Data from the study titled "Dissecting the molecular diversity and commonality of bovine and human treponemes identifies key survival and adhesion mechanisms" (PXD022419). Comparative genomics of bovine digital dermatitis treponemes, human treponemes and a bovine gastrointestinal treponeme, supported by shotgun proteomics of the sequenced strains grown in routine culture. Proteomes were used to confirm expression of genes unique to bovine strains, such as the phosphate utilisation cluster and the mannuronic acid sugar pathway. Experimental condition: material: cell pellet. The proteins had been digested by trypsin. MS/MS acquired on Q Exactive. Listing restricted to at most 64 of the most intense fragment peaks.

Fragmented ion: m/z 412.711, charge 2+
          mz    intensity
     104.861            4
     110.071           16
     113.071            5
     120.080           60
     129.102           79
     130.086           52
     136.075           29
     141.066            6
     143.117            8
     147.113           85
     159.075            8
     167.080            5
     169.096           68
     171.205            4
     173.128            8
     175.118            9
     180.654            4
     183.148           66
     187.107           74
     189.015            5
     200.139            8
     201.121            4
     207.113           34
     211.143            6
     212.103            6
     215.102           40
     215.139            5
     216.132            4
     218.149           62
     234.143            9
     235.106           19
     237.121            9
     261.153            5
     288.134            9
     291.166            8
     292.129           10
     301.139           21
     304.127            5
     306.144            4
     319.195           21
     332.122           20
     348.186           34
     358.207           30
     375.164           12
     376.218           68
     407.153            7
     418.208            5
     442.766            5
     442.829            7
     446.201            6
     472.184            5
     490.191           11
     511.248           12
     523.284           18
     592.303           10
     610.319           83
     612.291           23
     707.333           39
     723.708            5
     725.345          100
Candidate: VDSFGTAK (confidence 99%)
Matched intensity: 67%
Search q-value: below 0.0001
From protein: S-adenosylmethionine synthase (metK, A0AA87NRU6)
Precursor neutral mass: 823.407 Da
Order not fixed by the main ion series: none
Annotation: 147.113 (y1) | 218.149 (y2) | 319.195 (y3) | 376.218 (y4) | 523.284 (y5) | 610.319 (y6) | 725.345 (y7) | 215.102 (b2) | 129.102 (y1-18) | 130.086 (y1-17) | 200.139 (y2-18) | 201.121 (y2-17) | 358.207 (y4-18) | 592.303 (y6-18) | 707.333 (y7-18) | 187.107 (a2) | 141.066 (int GT-18) | 159.075 (int GT) | 207.113 (int SF-28) | 235.106 (int SF) | 288.134 (int FGT-18) | 292.129 (int SFG) | 306.144 (int FGT) | 407.153 (int DSFG) | 120.080 (immonium F)